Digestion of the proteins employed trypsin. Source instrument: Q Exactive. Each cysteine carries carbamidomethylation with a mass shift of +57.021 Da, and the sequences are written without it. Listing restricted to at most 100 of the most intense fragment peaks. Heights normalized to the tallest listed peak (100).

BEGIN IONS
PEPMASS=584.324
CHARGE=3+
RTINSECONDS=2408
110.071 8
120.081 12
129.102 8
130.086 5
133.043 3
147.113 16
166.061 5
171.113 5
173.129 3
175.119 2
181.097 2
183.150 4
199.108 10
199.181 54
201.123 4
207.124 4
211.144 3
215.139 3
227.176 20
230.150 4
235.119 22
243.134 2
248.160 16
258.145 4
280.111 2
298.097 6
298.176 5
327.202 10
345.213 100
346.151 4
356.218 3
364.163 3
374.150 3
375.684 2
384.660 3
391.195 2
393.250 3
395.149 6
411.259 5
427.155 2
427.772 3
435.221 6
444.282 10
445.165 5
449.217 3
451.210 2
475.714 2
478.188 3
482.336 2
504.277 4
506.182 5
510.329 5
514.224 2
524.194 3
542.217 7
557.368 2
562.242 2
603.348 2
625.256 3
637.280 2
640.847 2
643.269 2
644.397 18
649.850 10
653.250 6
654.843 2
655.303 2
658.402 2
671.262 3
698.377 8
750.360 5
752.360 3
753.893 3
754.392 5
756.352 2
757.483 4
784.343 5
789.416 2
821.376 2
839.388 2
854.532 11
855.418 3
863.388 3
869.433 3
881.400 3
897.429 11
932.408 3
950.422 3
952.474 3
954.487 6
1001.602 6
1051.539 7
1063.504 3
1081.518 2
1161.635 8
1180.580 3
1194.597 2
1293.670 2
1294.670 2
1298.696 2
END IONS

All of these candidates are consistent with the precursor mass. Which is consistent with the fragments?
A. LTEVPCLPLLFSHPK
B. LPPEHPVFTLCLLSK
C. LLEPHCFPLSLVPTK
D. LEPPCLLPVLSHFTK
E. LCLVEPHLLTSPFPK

The peptide is LLEPHCFPLSLVPTK (C). The counts of b and y ions that match are 3 for A, 2 for B, 21 for C, 3 for D and 2 for E.

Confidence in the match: very strong, 99%
Fragment assignments: y3 at 345.213; a2 at 199.181; PH internal at 235.119; b2 at 227.176; y6 at 644.397; y1 at 147.113; y2 at 248.160; imm F at 120.081; b7 at 897.429; y8 at 854.532; PT internal at 199.108; y4 at 444.282; y3-H2O at 327.202; y11++ at 649.850; y12++ at 698.377; y10 at 1161.635; imm H at 110.071; y1-H2O at 129.102; PHCF internal at 542.217; y9 at 1001.602; PHC internal at 395.149; HC internal at 298.097; b6 at 750.360; PLSL internal at 411.259; y1-NH3 at 130.086; PT-CO internal at 171.113; PLS internal at 298.176; y13-H2O++ M+1 at 754.392; HCF internal at 445.165; PLSLV internal at 510.329; PL-CO internal at 183.150; y2-H2O at 230.150; PH-CO internal at 207.124; LS internal at 201.123; EPH-H2O internal at 346.151; y7 at 757.483; b7++ at 449.217; y13-H2O++ at 753.893; LS-CO internal at 173.129; EPHC internal at 524.194; imm C(cam) at 133.043; b3 at 356.218; EPH internal at 364.163; y8++ at 427.772; PHCFPL internal at 752.360; LE-CO internal at 215.139; PL internal at 211.144; a7 at 869.433; y5 at 557.368; LE internal at 243.134; PT-H2O internal at 181.097; y11 at 1298.696; b10 at 1194.597; b6++ at 375.684; y11-H2O++ at 640.847